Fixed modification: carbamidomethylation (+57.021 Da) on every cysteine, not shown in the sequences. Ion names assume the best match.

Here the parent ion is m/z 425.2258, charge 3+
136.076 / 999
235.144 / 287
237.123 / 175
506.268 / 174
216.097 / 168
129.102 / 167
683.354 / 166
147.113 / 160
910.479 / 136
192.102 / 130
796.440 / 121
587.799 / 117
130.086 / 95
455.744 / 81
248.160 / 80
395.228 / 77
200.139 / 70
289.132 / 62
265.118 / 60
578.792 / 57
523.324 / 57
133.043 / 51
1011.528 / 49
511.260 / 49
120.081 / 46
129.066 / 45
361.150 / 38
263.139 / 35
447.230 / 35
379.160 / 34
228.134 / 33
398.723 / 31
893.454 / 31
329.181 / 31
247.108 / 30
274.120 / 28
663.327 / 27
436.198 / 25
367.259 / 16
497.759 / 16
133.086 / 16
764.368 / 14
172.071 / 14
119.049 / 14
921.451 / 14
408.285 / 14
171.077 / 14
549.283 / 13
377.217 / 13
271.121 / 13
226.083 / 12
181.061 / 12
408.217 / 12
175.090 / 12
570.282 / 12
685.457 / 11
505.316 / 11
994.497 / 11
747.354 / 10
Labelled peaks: 136.08 (immonium Y), 235.14 (a2), 237.12 (internal YT-CO), 506.27 (y8^2+), 216.10 (internal TN), 129.10 (y1-H2O), 683.35 (y5), 147.11 (y1), 910.48 (y7), 796.44 (y6), 587.80 (y9^2+), 130.09 (y1-NH3), 455.74 (y7^2+), 248.16 (y2), 395.23 (y3), 200.14 (internal NL-CO), 289.13 (internal CK), 265.12 (internal YT), 578.79 (y9-H2O^2+), 523.32 (y4), 133.04 (immonium C(cam)), 1011.53 (y8), 120.08 (immonium F), 361.15 (internal YTN-H2O), 263.14 (b2), 447.23 (y7-NH3^2+), 379.16 (internal YTN), 228.13 (internal NL), 398.72 (y6^2+), 893.45 (y7-NH3), 329.18 (internal TNL), 247.11 (internal YT-H2O), 274.12 (internal LC), 436.20 (internal CKF), 497.76 (y8-NH3^2+), 549.28 (internal LCKF), 377.22 (y3-H2O), 505.32 (y4-H2O), 994.50 (y8-NH3)
Candidate peptides:
1) VYTNLCKFTK (99%)
Modified residues: only the fixed ones | Formula: C58H92N14O16S | Monoisotopic mass: 1272.6536 Da | Mass error: +1.5 ppm | Cleavages seen: 9 of 9 | Protein: Kallikrein-5 (KLK5, Q9Y337) | Species: Homo sapiens | Measured neutral mass: 1272.656 Da

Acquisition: Sample species: Homo sapiens. The data were collected using HCD fragmentation.